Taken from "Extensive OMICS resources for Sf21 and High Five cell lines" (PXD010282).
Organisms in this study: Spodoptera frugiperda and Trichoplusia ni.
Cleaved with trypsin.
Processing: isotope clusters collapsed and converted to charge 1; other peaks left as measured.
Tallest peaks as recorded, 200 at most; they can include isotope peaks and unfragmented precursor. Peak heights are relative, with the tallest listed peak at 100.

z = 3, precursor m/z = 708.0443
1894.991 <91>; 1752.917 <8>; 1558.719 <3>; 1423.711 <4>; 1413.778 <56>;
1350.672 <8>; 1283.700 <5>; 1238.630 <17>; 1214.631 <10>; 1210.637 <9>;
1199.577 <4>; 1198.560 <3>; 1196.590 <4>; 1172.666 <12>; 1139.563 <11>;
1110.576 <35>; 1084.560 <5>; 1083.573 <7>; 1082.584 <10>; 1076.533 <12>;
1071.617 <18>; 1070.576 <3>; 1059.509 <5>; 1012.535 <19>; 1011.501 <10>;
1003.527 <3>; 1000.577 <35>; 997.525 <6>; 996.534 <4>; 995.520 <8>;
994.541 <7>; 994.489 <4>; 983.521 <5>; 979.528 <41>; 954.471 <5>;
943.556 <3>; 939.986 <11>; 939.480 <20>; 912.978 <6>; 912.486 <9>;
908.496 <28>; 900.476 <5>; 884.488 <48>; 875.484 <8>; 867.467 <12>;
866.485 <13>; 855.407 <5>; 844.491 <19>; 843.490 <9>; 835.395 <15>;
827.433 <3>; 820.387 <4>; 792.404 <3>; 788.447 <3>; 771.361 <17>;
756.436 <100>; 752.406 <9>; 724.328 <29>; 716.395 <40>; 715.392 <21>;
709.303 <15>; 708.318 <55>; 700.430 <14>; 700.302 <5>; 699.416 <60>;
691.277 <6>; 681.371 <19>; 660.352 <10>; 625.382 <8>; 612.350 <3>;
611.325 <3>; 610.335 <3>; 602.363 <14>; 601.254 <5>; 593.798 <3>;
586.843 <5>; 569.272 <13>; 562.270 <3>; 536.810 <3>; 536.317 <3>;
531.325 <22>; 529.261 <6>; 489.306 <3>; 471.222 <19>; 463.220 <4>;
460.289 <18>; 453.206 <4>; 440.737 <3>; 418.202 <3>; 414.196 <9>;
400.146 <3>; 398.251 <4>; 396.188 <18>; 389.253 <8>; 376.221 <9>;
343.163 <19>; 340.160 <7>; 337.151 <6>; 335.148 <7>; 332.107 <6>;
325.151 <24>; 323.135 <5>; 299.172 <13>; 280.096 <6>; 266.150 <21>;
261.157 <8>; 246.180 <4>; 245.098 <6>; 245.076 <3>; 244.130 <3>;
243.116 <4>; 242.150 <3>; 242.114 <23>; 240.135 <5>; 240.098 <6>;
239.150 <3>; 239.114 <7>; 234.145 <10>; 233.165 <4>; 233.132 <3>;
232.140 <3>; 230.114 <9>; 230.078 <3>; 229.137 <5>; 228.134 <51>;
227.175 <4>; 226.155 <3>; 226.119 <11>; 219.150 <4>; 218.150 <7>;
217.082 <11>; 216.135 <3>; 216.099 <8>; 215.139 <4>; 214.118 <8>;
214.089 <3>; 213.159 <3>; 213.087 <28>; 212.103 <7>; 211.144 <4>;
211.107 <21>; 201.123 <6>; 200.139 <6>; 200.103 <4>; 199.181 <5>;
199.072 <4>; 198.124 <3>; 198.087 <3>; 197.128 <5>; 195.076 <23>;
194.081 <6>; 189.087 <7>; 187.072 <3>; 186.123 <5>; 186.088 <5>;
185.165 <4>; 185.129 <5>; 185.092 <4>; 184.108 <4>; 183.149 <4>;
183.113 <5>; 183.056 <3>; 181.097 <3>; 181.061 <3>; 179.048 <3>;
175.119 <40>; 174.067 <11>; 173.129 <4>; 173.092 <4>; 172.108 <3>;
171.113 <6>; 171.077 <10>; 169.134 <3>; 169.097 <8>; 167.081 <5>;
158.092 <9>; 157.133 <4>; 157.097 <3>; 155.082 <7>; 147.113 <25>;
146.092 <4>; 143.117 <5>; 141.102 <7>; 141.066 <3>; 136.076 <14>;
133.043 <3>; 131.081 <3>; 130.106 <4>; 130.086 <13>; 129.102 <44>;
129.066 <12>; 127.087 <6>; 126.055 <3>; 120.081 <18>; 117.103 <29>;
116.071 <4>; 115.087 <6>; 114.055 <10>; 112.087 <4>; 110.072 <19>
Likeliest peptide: VQAAVRPADAMQQGPAAATLR
Reliability: very strong
Modified residues: none
Calculated mass: 2121.1113 Da
Precursor error: -0.1 ppm
Bonds covered: 16 of 20
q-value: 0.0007
Protein match: Acetyl-CoA carboxylase isoform X1 (LOC118280471, A0A9R0E1S2)
Protein positions: 2286-2306
Taxon: Spodoptera frugiperda
Order not fixed by the main ion series: V1-Q2, P7-D9, T19-L20
Labelled peaks: 175.12 = y1, 389.25 = y3, 460.29 = y4, 531.33 = y5, 602.36 = y6, 699.42 = y7, 756.44 = y8, 884.49 = y9, 1214.63 = y12, 827.43 = y16^2, 1752.92 = y17, 912.49 = y18^2, 1894.99 = y19, 228.13 = b2, 299.17 = b3, 625.38 = b6, 908.50 = b9, 979.53 = b10, 1110.58 = b11, 1238.63 = b12, 1423.71 = b14, 158.09 = y1-NH3, 186.12 = y3-H2O^2, 866.49 = y9-H2O, 994.54 = y10-H2O, 995.52 = y10-NH3, 939.48 = y19-NH3^2, 211.11 = b2-NH3, 200.14 = a2, 1082.58 = a11, 1210.64 = a12, 127.09 = int. GP-CO, 141.10 = int. PA-CO, 143.12 = int. AV-CO, 155.08 = int. GP, 169.10 = int. PA, 171.11 = int. AV, 172.11 = int. QA-CO, 173.09 = int. AT, 186.09 = int. QG, 187.07 = int. AD, 197.13 = int. TL-H2O, 200.10 = int. QA, 214.12 = int. AAA, 215.14 = int. TL, 226.12 = int. GPA, 240.14 = int. PAA, 242.15 = int. AAV, 244.13 = int. AAT, 398.25 = int. AAVR, 112.09 = immonium R-NH3, 229.14 = b2 iso1, 700.43 = y7 iso1, 912.98 = y18^2 iso1, 939.99 = y19-NH3^2 iso1, 996.53 = y10-NH3 iso1, 1083.57 = a11 iso1, 1084.56 = a11 iso2